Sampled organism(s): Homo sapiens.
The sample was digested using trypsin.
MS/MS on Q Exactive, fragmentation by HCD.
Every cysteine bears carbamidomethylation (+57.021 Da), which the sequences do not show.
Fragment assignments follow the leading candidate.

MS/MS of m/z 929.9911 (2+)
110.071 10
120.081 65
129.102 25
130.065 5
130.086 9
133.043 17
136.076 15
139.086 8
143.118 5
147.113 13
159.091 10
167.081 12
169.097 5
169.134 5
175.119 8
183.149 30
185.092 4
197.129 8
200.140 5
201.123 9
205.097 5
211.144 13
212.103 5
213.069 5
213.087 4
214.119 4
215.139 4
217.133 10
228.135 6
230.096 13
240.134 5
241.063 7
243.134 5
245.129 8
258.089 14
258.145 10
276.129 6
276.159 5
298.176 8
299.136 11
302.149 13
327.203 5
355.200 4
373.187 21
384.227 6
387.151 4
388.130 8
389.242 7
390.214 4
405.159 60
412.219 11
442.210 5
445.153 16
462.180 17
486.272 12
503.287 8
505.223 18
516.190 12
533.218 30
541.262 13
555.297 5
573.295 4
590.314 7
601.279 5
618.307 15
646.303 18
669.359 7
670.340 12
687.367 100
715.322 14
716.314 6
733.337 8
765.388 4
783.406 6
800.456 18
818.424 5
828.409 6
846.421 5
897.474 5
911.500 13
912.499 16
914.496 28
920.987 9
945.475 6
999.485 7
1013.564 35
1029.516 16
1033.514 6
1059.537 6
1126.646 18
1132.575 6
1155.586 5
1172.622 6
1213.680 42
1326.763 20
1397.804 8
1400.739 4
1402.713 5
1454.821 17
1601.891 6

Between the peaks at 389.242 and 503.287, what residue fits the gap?
Delta = 114.045; match: asparagine (N) (residue mass 114.043).

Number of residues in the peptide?
17 amino acid residues.

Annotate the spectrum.
- 147.113: y1 +K
- 276.159: y2 +E
- 389.242: y3 +L
- 503.287: y4 +N
- 590.314: y5 +S
- 687.367: y6 +P
- 800.456: y7 +L
- 914.496: y8 +N
- 1013.564: y9 +V
- 1126.646: y10 +I
- 1213.680: y11 +S
- 1326.763: y12 +L
- 1397.804: y13 +A
- 1454.821: y14 +G
- 1601.891: y15 +F
- 258.089: b2 +CP
- 405.159: b3 +F
- 462.180: b4 +G
- 533.218: b5 +A
- 646.303: b6 +L
- 733.337: b7 +S
- 846.421: b8 +I
- 945.475: b9 +V
- 1059.537: b10 +N
- 1172.622: b11 +L
- 129.102: y1-18
- 130.086: y1-17
- 258.145: y2-18
- 573.295: y5-17
- 669.359: y6-18
- 670.340: y6-17
- 897.474: y8-17
- 387.151: b3-18
- 715.322: b7-18
- 828.409: b8-18
- 1155.586: b11-17
- 133.043: a1
- 230.096: a2
- 505.223: a5
- 618.307: a6
- 818.424: a8
- 920.987: precursor-18^2+
- 167.081: internal PS-18
- 183.149: internal LP-28
- 185.092: internal PS
- 200.140: internal NL-28
- 201.123: internal LS
- 205.097: internal FG
- 211.144: internal LP
- 214.119: internal VN
- 215.139: internal LE-28
- 217.133: internal PF-28
- 228.135: internal NL
- 243.134: internal LE
- 245.129: internal PF
- 298.176: internal LPS
- 299.136: internal PSN
- 302.149: internal PFG
- 327.203: internal IVN
- 373.187: internal PFGA
- 412.219: internal NLPS
- 486.272: internal PFGAL
- 541.262: internal PSNLE
- 120.081: Imm-F

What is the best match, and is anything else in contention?
CPFGALSIVNLPSNLEK (almost certain, 99%)

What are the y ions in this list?
y1, y2, y3, y4, y5, y6, y7, y8, y9, y10, y11, y12, y13, y14 and y15.

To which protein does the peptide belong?
ATP-binding cassette sub-family E member 1 (ABCE1, P61221), residues 65 to 81.

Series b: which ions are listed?
b2, b3, b4, b5, b6, b7, b8, b9, b10 and b11.

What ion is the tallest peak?
The peak at m/z 687.367 is the ion y6, which here means the last 6 residues (PSNLEK), charge 1+.